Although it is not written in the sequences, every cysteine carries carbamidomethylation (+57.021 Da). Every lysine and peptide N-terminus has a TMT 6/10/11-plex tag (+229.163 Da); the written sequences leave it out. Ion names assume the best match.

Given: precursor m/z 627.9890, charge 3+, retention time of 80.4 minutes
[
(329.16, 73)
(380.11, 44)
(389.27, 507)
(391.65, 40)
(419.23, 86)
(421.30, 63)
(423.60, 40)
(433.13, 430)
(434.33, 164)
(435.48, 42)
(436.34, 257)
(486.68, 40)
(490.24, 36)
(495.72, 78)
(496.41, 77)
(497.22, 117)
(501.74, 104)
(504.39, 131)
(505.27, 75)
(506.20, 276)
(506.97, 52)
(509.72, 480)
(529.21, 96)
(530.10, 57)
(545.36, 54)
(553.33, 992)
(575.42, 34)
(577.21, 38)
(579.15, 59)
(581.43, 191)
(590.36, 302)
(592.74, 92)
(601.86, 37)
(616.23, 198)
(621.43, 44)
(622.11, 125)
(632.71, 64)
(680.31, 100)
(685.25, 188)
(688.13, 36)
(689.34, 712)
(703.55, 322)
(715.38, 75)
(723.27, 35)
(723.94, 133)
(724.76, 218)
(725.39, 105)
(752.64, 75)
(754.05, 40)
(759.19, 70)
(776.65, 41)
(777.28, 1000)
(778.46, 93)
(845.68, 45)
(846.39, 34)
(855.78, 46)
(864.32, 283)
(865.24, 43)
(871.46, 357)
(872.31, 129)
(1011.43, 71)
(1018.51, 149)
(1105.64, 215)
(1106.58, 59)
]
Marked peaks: 419.23: y3 +PFR, 579.15: y4 +C, 680.31: y5 +T, 777.28: y6 +P, 389.27: y6^2+, 864.32: y7 +S, 433.13: y7^2+, 1011.43: y8 +F, 506.20: y8^2+, 590.36: y10^2+ +PA, 529.21: b2 +LW, 616.23: b3 +S, 703.55: b4 +S, 871.46: b6 +PA, 436.34: b6^2+, 1018.51: b7 +F, 509.72: b7^2+, 1105.64: b8 +S, 553.33: b8^2+, 601.86: b9^2+ +P, 497.22: y8-18^2+, 581.43: y10-18^2+, 685.25: b4-18, 592.74: b9-18^2+, 622.11: p-18^3+, 778.46: y6 13C, 865.24: y7 13C, 872.31: b6 13C, 1106.58: b8 13C
Peptide: LWSSPAFSPTCPFR
Confidence: near certain
Chemical formula: C85[13C]4H129N20[15N]O22S; Theoretical neutral mass: 1880.9446 Da; Precursor mass error: +0.3 ppm; Share of listed intensity explained: 71%; Backbone bonds with an ion: 9 of 13; Observed mass: 1880.945 Da; Residues the ladder does not order: L1-W2, P5-A6, P12-R14

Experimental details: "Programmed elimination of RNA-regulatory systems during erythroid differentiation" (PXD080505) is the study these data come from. The study covers Homo sapiens and Mus musculus. Sample details: material: sorted blood reticulocytes; method: TMT multiplexed, SPS-MS3 with FAIMS; fraction: BPRP fraction 10. The sample was digested using trypsin. Acquired with CID fragmentation. The fragment scans are low resolution (about ±0.5 m/z).